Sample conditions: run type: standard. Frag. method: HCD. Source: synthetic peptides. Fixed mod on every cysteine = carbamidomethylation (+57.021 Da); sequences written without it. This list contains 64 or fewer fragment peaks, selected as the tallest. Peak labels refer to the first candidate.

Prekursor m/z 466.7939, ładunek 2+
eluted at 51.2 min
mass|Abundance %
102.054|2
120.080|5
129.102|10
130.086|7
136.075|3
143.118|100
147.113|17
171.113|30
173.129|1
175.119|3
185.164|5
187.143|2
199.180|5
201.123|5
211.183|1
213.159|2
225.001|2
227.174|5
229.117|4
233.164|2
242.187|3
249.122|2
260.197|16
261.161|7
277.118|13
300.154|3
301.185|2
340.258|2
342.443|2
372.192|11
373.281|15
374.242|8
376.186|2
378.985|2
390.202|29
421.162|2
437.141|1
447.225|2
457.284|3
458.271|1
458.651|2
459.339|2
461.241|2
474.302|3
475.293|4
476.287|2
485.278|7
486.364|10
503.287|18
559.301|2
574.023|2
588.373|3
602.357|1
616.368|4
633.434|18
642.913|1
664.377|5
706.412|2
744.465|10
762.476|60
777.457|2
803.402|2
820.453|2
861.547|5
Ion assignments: 147.113 -> y1 | 260.197 -> y2 | 373.281 -> y3 | 486.364 -> y4 | 633.434 -> y5 | 762.476 -> y6 | 861.547 -> y7 | 171.113 -> b2 | 300.154 -> b3 | 447.225 -> b4 | 129.102 -> y1-H2O | 130.086 -> y1-NH3 | 242.187 -> y2-H2O | 744.465 -> y6-H2O | 143.118 -> a2 | 199.180 -> internal LL-CO | 201.123 -> internal VE-CO | 227.174 -> internal LL | 229.117 -> internal VE | 233.164 -> internal FL-CO | 249.122 -> internal EF-CO | 261.161 -> internal FL | 277.118 -> internal EF | 340.258 -> internal LLI | 372.192 -> internal EFL-H2O | 374.242 -> internal FLL | 376.186 -> internal VEF | 390.202 -> internal EFL | 503.287 -> internal EFLL | 102.054 -> imm. E | 120.080 -> imm. F
Best match: AVEFLLIK, 0.99
Explained intensity: 84% | Measured neutral mass: 931.573 Da | Order taken from the database: none